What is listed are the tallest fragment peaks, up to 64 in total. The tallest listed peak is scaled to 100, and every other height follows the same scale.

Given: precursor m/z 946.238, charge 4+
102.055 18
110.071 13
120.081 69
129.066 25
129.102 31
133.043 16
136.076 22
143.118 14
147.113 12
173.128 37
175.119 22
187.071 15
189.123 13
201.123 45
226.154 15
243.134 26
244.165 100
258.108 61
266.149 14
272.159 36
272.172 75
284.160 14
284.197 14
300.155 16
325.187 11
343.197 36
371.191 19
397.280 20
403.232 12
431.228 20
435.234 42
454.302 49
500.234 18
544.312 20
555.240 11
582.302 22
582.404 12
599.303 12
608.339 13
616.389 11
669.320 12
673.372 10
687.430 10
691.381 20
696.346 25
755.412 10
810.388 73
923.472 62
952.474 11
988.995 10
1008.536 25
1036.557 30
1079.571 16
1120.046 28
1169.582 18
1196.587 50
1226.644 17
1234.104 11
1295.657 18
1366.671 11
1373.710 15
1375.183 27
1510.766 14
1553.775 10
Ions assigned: 175.119: y1 +R, 272.172: y2 +P, 435.234: y3 +Y, 582.302: y4 +F, 696.346: y5 +N, 810.388: y6 +N, 923.472: y7 +L, 1036.557: y8 +L, 1196.587: y9 +C[+57.0215], 1295.657: y10 +V, 266.149: PSV-H2O internal, 272.159: TVA internal, 284.160: PSV internal, 343.197: TVAA internal, 371.191: EQL internal, 431.228: PSVF internal, 544.312: PSVFI internal, 691.381: PSVFIF internal, 102.055: immonium E, 120.081: immonium F, 133.043: immonium C(cam), 136.076: immonium Y
Best candidate: GTVAAPSVFIFPPSDEQLKSGTASVVC[+57.0215]LLNNFYPR
Estimated confidence: 90%
Chemical formula: C172H265N43O51S
Bonds covered: 10 of 34
Species: Homo sapiens
Precursor neutral mass: 3780.923 Da
Stretches of unproven order: G1-V25

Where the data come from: Organisms in this study: Homo sapiens and Mycobacterium tuberculosis H37Rv. The sample: material: exhaled breath condensate; extract: total protein, trypsin digest. Proteolysis: trypsin. Recorded on Q Exactive HF-X.